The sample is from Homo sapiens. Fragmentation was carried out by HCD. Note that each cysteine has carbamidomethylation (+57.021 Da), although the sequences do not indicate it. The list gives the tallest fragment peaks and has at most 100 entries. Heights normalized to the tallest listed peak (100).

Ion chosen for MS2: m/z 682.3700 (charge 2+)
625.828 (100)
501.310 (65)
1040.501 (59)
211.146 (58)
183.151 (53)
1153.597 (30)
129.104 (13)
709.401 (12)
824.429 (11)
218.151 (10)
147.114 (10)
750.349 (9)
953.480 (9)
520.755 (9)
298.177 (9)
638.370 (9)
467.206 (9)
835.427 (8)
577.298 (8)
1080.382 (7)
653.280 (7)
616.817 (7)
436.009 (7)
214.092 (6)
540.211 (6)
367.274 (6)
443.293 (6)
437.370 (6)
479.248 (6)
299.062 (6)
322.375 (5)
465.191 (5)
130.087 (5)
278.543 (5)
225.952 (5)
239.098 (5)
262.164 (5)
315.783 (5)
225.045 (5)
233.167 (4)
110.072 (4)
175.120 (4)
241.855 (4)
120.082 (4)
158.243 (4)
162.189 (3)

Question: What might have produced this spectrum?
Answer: LPLSEDAHPSVAK
Chance of being right: 99%

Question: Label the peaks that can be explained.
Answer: 625.828 is y12++, 501.310 is y5, 1040.501 is y10, 211.146 is b2, 183.151 is a2, 1153.597 is y11, 129.104 is y1-H2O, 709.401 is y7, 824.429 is y8, 218.151 is y2, 147.114 is y1, 953.480 is y9, 520.755 is y10++, 298.177 is int. PLS, 638.370 is y6, 577.298 is y11++, 616.817 is y12-H2O++, 130.087 is y1-NH3, 110.072 is immonium H

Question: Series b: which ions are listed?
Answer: b2.

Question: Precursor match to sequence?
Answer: +8.1 ppm, based on a calculated m/z of 682.3644.